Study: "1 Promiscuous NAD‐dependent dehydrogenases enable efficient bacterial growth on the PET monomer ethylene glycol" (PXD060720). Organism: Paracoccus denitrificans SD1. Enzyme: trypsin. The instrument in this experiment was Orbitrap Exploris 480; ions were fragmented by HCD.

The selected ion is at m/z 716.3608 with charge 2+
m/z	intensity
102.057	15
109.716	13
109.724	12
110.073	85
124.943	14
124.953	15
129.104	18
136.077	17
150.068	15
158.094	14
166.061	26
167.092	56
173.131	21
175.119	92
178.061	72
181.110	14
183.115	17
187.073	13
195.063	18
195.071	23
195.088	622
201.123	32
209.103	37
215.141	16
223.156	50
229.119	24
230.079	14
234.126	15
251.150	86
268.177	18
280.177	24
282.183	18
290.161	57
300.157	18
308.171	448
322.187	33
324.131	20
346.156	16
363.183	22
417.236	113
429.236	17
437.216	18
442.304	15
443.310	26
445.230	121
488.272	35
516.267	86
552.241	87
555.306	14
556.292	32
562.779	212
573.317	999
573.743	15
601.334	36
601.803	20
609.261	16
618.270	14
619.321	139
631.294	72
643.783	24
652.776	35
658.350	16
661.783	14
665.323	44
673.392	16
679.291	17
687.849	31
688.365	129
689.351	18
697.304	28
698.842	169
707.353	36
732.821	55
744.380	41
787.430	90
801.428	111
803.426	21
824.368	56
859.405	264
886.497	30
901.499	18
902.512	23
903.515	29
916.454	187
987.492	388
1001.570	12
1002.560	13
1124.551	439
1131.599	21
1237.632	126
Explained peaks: 175.119 y1; 363.183 y3; 573.317 y5; 801.428 y7; 916.454 y8; 987.492 y9; 1124.551 y10; 562.779 y10²⁺; 1237.632 y11; 619.321 y11²⁺; 687.849 y12²⁺; 195.088 b2; 308.171 b3; 445.230 b4; 516.267 b5; 631.294 b6; 744.380 b7; 859.405 b8; 158.094 y1-NH3; 346.156 y3-NH3; 556.292 y5-NH3; 290.161 b3-H2O; 167.092 a2; 280.177 a3; 417.236 a4; 488.272 a5; 707.353 precursor-H2O²⁺; 181.110 internal HA-CO; 187.073 internal AD; 201.123 internal DL-CO; 209.103 internal HA; 223.156 internal HL-CO; 229.119 internal DL; 251.150 internal HL; 300.157 internal ADL; 322.187 internal LHA; 324.131 internal HAD; 437.216 internal LHAD; 110.073 imm H
Possible sequences:
1. GHLHADLDPLGMR (confidence 99%)
Modifications: none
Calculated monoisotopic mass: 1430.7089 Da
Explained intensity: 77%
Bond coverage: 10 of 12
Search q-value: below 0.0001
From protein: 2-oxoglutarate dehydrogenase E1 component (Pden_0555, A1AZH3)
Position in protein: 138-150
Order not shown by the fragments: P9-L10, G11-M12